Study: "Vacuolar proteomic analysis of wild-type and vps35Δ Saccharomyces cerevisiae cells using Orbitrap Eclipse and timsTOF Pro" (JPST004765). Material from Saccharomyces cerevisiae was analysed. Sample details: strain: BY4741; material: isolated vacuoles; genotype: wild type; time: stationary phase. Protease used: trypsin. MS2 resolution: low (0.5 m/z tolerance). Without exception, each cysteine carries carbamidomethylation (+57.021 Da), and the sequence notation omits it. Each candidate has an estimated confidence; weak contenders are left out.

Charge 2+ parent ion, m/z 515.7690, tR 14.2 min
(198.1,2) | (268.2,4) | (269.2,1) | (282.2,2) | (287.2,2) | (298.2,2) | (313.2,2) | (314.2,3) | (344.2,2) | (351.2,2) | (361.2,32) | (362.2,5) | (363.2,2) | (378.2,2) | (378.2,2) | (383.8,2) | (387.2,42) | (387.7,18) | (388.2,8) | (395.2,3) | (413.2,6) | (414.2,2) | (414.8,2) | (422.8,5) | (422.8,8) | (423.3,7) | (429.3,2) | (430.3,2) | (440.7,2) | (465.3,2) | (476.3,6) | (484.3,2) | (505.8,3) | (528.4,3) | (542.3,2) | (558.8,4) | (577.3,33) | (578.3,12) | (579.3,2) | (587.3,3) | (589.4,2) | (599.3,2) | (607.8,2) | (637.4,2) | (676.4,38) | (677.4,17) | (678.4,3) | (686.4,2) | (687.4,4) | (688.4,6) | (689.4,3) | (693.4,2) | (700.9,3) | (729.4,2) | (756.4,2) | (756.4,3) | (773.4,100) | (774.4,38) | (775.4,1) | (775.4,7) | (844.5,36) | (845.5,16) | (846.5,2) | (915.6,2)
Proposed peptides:
1) SVAPVTDWR (99%)
Error: -0.9 ppm | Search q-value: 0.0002 | From protein: Dipeptidyl aminopeptidase B (DAP2, P18962) | Position in protein: 702-710 | Precursor neutral mass: 1029.523 Da | Cleavage: one end was not made by the enzyme | Stretches of unproven order: S1-V2, W8-R9
Identified fragments: 361.2 -> y2 | 476.3 -> y3 | 577.3 -> y4 | 676.4 -> y5 | 773.4 -> y6 | 387.2 -> y6++ | 844.5 -> y7 | 422.8 -> y7++ | 344.2 -> y2-NH3 | 756.4 -> y6-NH3 | 362.2 -> y2 isotope | 578.3 -> y4 isotope | 677.4 -> y5 isotope | 774.4 -> y6 isotope | 845.5 -> y7 isotope